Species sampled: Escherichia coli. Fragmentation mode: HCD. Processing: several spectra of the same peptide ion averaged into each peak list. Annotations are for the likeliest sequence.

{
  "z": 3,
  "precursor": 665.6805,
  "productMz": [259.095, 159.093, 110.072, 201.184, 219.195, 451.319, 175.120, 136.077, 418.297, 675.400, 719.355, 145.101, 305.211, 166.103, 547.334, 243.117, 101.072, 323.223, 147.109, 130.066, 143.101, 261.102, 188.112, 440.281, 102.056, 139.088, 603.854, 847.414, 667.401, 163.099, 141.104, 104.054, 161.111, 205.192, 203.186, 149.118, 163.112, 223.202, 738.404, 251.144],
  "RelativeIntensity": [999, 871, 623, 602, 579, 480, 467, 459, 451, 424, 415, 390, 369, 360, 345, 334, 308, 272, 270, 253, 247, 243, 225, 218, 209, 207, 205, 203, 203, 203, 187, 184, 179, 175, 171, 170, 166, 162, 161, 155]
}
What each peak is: y1 (175.120); y6 (719.355); y7 (847.414); b1 (418.297); b2 (547.334); b3 (675.400); immonium Q (101.072); immonium E (102.056); immonium M (104.054); immonium W (159.093); cleaved tag (305.211)
Likeliest peptide: [iTRAQ8plex]-IEQVSTWQGMNLER (prob. 0.90)
Mods: an iTRAQ 8-plex tag on the N-terminus
Elemental formula: C79[13C]7H139N24[15N]O27S
Backbone bonds with an ion: 6 of 13
Species: Escherichia coli